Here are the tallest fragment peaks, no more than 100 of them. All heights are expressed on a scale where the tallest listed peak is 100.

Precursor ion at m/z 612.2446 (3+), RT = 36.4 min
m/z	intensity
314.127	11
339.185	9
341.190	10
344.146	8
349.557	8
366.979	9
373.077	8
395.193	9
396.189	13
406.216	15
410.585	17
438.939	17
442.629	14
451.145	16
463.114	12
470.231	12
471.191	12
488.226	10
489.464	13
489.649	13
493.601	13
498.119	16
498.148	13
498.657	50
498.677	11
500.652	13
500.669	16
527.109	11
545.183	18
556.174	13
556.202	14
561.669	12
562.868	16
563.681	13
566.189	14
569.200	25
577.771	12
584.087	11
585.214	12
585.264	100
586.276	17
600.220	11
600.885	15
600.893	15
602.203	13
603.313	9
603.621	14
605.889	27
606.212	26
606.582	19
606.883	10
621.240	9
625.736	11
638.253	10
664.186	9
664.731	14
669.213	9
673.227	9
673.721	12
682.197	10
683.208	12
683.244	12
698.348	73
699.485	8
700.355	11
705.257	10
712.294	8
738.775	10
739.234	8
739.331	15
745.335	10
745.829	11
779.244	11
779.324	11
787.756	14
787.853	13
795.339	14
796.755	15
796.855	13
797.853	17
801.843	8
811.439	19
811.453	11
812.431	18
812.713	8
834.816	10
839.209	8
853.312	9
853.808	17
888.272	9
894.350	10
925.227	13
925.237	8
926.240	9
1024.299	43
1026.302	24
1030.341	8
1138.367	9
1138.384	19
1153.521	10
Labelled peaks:
585.26  y5+
698.35  y6+
1024.30  b6+
569.20  b7++
811.44  y7+
606.58  p-NH3+++
406.22  y7++
925.23  b5+
470.23  y4+
463.11  b5++
683.24  b9++
625.74  b8++
682.20  b4+
738.78  b10-H2O++
341.19  y3+
1153.52  y9+
664.19  b4-H2O+
Likeliest peptide: Y(ph)DWHY(ph)VILDEGHK [near certain]
Monoisotopic mass: 1833.7165 Da; Mass error: -2.4 ppm; Bonds covered: 7 of 12; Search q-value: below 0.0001; Protein: DNA excision repair protein ERCC-6 (ERCC6, Q03468); Protein positions: 638-650; Order not shown by the fragments: Y1-H4, G11-K13

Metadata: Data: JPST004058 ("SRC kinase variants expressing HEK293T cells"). Biological source: Homo sapiens. Sample details: strain: HEK293T; material: cell lysate; extract: TiO2 phosphopeptide enrichment. Proteins were digested with trypsin.